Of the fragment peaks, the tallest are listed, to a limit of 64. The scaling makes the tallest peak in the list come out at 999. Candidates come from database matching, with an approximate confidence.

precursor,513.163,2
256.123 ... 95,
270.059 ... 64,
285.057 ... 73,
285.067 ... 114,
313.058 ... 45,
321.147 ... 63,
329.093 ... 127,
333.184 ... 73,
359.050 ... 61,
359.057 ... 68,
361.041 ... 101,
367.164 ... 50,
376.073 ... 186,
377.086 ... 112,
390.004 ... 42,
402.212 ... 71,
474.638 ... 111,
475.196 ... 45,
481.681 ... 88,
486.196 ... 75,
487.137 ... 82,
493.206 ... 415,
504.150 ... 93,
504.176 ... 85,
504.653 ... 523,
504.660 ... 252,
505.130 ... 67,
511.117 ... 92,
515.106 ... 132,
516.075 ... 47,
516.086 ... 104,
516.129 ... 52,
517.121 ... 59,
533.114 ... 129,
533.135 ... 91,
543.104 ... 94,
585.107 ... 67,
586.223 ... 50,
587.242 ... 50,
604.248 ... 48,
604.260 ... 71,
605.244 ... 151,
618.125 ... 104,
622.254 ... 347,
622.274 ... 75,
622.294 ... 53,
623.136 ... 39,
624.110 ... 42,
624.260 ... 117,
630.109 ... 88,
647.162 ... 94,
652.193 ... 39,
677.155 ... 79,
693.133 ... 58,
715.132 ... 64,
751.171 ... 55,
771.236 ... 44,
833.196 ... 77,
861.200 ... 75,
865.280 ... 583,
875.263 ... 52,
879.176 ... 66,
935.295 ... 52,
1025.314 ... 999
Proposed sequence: C[+57.0215]Y[+79.9663]EC[+57.0215]GEK (prob. 0.99)
Modified residues: carbamidomethylation on C1, phosphorylation on Y2 and carbamidomethylation on C4 | Formula: C37H57N10O18PS2 | Monoisotopic mass: 1024.3031 Da | Intensity explained: 48% | Cleavages seen: 4 of 6 | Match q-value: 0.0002 | Protein: Serine/arginine-rich splicing factor 7 (SRSF7, Q16629) | Location: 106-112 | Protein's organism: Homo sapiens
Matched peaks:
256.123 ... 95 <n/a>,
270.059 ... 64 <n/a>,
285.057 ... 73 <n/a>,
285.067 ... 114 <n/a>,
313.058 ... 45 <n/a>,
321.147 ... 63 <n/a>,
329.093 ... 127 <n/a>,
333.184 ... 73 <n/a>,
359.050 ... 61 <n/a>,
359.057 ... 68 <n/a>,
361.041 ... 101 <n/a>,
367.164 ... 50 <n/a>,
376.073 ... 186 <a2>,
377.086 ... 112 <n/a>,
390.004 ... 42 <n/a>,
402.212 ... 71 <n/a>,
474.638 ... 111 <n/a>,
475.196 ... 45 <y4-H2O>,
481.681 ... 88 <n/a>,
486.196 ... 75 <n/a>,
487.137 ... 82 <n/a>,
493.206 ... 415 <y4>,
504.150 ... 93 <parent-H2O 2+>,
504.176 ... 85 <n/a>,
504.653 ... 523 <parent-NH3 2+>,
504.660 ... 252 <n/a>,
505.130 ... 67 <n/a>,
511.117 ... 92 <n/a>,
515.106 ... 132 <b3-H2O>,
516.075 ... 47 <n/a>,
516.086 ... 104 <n/a>,
516.129 ... 52 <n/a>,
517.121 ... 59 <n/a>,
533.114 ... 129 <b3>,
533.135 ... 91 <n/a>,
543.104 ... 94 <n/a>,
585.107 ... 67 <n/a>,
586.223 ... 50 <n/a>,
587.242 ... 50 <n/a>,
604.248 ... 48 <y5-H2O>,
604.260 ... 71 <n/a>,
605.244 ... 151 <n/a>,
618.125 ... 104 <n/a>,
622.254 ... 347 <y5>,
622.274 ... 75 <n/a>,
622.294 ... 53 <n/a>,
623.136 ... 39 <n/a>,
624.110 ... 42 <n/a>,
624.260 ... 117 <n/a>,
630.109 ... 88 <n/a>,
647.162 ... 94 <n/a>,
652.193 ... 39 <n/a>,
677.155 ... 79 <n/a>,
693.133 ... 58 <b4>,
715.132 ... 64 <n/a>,
751.171 ... 55 <n/a>,
771.236 ... 44 <n/a>,
833.196 ... 77 <n/a>,
861.200 ... 75 <b6-H2O>,
865.280 ... 583 <y6>,
875.263 ... 52 <n/a>,
879.176 ... 66 <n/a>,
935.295 ... 52 <n/a>,
1025.314 ... 999 <parent>

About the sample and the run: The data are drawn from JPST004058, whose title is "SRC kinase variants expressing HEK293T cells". Taxon: Homo sapiens. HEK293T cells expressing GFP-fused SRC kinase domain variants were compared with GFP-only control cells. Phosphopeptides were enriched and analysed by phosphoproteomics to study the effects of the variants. Conditions of this sample: strain: HEK293T; material: cell lysate; extract: TiO2 phosphopeptide enrichment. Proteins were cut into peptides with trypsin.